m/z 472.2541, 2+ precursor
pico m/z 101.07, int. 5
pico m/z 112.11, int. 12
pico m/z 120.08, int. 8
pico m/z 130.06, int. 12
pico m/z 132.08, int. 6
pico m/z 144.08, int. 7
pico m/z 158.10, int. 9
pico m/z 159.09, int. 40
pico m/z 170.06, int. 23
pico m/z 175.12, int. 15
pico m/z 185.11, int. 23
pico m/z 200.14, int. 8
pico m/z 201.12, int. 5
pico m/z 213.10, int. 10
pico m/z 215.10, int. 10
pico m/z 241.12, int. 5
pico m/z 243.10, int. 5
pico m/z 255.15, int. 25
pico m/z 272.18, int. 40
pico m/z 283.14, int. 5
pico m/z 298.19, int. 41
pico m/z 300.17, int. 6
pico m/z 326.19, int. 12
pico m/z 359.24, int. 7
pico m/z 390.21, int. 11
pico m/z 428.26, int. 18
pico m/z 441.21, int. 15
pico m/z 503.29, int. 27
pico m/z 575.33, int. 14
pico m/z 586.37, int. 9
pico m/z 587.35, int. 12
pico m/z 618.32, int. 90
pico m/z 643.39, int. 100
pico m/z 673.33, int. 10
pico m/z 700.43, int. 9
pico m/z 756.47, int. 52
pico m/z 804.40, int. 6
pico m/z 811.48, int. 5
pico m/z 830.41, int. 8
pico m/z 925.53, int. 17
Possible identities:
1) (+26.02)-IWDLASGR | 85%
Modified residues: an acetaldehyde adduct on the N-terminus
Theoretical neutral mass: 942.4923 Da
Precursor error: +1.4 ppm
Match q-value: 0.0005
Observed mass: 942.494 Da
Fragment ions:
618.32 → y6
298.19 → a2
159.09 → W immonium
503.29 → y5
175.12 → y1
441.21 → b3
326.19 → b2
112.11 → a1
390.21 → y4
804.40 → y7

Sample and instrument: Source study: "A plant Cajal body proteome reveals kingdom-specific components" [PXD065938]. Sample from Nicotiana benthamiana. Conditions of this sample: material: leaf nuclear fractions and isolated Cajal bodies; extract: fluorescence-activated sorted nuclei and particles, crosslink reversed; method: label-free, Orbitrap Exploris 480, top20 HCD; pooled peak list. The peptides come from proteins digested with trypsin. Where isotope peaks gave a fragment's charge, it was converted to its singly charged m/z.